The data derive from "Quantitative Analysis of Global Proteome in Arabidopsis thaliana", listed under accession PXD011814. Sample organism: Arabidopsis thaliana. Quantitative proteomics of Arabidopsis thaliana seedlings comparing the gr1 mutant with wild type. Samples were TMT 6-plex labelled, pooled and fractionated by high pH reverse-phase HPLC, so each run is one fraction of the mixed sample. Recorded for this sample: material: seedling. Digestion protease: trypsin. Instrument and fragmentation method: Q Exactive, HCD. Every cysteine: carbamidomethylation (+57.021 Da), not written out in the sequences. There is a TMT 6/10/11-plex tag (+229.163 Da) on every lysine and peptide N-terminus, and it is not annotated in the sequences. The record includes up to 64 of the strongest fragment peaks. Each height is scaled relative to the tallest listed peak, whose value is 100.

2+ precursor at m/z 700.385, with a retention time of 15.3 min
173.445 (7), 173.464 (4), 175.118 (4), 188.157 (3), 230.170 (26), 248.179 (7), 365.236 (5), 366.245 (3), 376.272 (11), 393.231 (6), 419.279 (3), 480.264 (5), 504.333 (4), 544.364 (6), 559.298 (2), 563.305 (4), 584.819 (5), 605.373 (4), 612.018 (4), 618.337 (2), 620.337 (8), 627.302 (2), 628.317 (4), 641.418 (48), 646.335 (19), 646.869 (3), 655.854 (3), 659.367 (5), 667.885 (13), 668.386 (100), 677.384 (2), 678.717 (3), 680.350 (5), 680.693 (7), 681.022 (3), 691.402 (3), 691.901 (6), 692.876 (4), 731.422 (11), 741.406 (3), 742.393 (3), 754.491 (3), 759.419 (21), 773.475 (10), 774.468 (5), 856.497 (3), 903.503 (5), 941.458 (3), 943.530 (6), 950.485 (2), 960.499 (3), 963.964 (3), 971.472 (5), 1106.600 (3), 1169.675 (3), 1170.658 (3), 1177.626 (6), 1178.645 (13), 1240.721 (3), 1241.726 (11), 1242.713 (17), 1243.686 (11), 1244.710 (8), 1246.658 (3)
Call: YSM[+15.9949]PATQK, probable, 90%
Chemical formula: C56[13C]8H104N12[15N]2O18S; Calculated monoisotopic mass: 1398.7583 Da; Matched intensity: 34%; Bond coverage: 6 of 7; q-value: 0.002
Fragment annotation:
mz,ion
668.39,precursor-64(2+)
230.17,intact tag
376.27,y1
773.48,y5
393.23,b1
365.24,a1
480.26,b2
504.33,y2
605.37,y3
960.50,b7-64
627.30,b3
Further peaks fit a co-eluting peptide: GGQSSIPPAK (2+, m/z 700.42): y3 544.36, b4 559.30, y4 641.42, b5 646.34, b6 759.42